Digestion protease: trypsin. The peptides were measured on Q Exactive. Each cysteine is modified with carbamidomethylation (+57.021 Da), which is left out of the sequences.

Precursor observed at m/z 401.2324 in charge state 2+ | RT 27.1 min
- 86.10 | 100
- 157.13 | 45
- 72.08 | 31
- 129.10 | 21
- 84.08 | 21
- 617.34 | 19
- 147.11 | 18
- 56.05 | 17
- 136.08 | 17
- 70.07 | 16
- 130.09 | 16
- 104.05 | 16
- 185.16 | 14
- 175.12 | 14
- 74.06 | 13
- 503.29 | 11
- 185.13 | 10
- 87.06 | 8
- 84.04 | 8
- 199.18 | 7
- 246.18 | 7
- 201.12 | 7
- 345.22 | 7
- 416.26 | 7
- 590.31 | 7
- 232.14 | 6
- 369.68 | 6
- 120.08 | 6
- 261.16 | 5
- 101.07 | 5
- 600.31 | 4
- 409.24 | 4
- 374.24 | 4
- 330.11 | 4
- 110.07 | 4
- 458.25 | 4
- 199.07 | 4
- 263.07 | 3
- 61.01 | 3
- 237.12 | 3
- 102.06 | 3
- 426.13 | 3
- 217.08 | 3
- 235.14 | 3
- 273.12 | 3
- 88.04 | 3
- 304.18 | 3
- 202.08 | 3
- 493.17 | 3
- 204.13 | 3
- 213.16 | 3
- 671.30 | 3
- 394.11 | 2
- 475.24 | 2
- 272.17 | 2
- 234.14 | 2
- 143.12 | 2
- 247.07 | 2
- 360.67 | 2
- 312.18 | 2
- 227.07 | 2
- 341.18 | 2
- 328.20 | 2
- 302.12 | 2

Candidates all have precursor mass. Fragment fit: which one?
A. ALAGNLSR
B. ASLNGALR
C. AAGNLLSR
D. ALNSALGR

Selected: D, ALNSALGR.

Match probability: 0.99
Explained peaks:
L/I immonium	86.10
N immonium	87.06
a2	157.13
y1	175.12
b2	185.13
y2	232.14
int NSA	273.12
y3-NH3	328.20
y3	345.22
y4	416.26
y5	503.29
y6-NH3	600.31
y6	617.34